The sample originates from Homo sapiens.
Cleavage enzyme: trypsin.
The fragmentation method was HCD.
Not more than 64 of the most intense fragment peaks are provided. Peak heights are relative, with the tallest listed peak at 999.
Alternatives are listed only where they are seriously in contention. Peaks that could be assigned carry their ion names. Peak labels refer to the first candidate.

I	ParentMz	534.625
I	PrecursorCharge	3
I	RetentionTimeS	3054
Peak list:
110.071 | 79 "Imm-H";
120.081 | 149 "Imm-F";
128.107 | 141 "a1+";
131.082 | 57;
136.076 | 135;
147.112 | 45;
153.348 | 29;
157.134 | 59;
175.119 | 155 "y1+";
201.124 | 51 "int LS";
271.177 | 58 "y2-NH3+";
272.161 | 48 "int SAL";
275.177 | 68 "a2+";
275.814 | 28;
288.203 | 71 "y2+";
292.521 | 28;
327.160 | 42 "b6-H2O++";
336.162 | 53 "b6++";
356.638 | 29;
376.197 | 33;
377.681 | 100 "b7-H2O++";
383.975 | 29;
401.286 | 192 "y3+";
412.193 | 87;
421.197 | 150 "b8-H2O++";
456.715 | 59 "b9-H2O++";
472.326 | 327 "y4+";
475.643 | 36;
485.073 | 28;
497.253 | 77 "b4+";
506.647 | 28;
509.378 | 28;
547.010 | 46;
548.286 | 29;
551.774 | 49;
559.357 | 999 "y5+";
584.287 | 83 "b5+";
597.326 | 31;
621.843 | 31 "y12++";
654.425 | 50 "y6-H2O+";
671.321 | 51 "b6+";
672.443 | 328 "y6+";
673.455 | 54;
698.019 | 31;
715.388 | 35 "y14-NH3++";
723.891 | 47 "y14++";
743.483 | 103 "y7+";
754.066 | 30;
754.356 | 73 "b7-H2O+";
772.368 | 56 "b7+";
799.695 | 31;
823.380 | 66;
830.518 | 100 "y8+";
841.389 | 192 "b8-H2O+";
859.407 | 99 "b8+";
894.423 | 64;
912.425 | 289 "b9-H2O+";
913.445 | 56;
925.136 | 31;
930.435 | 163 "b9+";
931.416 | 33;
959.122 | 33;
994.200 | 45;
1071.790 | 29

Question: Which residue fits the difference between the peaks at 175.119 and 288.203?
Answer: gap=113.084; residue=leucine or isoleucine (L/I); residue mass=113.084

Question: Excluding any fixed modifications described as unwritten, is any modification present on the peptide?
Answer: Yes, it carries acetylation on the N-terminus.

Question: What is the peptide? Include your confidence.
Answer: (+42.01)-LFGHSSTSALSAILR
Est. probability: 99%

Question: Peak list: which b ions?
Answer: b4, b5, b6, b7, b8 and b9.

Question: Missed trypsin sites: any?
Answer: No.